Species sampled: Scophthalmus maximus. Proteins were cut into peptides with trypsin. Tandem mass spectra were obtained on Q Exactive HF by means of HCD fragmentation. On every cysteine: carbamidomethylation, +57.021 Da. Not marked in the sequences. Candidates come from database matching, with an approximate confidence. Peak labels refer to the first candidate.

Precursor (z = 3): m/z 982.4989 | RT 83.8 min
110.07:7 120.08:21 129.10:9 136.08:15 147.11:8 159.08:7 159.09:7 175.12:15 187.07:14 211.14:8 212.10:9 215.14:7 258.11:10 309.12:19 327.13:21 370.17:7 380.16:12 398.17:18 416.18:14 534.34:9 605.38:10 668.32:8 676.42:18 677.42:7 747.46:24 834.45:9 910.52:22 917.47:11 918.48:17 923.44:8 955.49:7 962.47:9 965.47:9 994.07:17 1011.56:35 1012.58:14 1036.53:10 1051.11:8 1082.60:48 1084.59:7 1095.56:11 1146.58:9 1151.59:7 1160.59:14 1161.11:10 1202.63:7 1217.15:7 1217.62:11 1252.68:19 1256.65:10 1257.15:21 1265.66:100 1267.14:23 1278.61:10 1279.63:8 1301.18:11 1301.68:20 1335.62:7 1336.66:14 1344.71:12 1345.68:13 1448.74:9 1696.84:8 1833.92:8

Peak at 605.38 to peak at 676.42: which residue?
Taking the difference yields 71.04, in agreement with alanine (A), residue mass 71.04.

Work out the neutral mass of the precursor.
In daltons, 2944.475, from (m/z − 1.00728) × 3.

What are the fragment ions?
[(175.12, "y1 +R"), (534.34, "y4 +VLF"), (605.38, "y5 +A"), (676.42, "y6 +A"), (747.46, "y7 +A"), (910.52, "y8 +Y"), (1011.56, "y9 +T"), (1082.60, "y10 +A"), (1696.84, "y16"), (1833.92, "y17 +H"), (917.47, "y17++"), (1160.59, "y21++"), (1217.15, "y22++ +L"), (1265.66, "y23++ +P"), (1301.18, "y24++ +A"), (1344.71, "y25++ +S"), (187.07, "b2 +EG"), (258.11, "b3 +A"), (416.18, "b5 +SA"), (1336.66, "b13"), (1151.59, "y21-H2O++"), (1256.65, "y23-H2O++"), (1257.15, "y23-NH3++"), (327.13, "b4-H2O"), (398.17, "b5-H2O"), (923.44, "b18-H2O++"), (159.08, "a2"), (211.14, "int(PL)"), (110.07, "H immonium"), (120.08, "F immonium"), (136.08, "Y immonium"), (1301.68, "y24++ iso1")]

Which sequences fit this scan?
EGASAPLMELLHSNNEGIATYAAAVLFR
Probability: 0.99

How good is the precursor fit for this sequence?
Referenced to the computed m/z of 982.4990, the error is -0.1 ppm.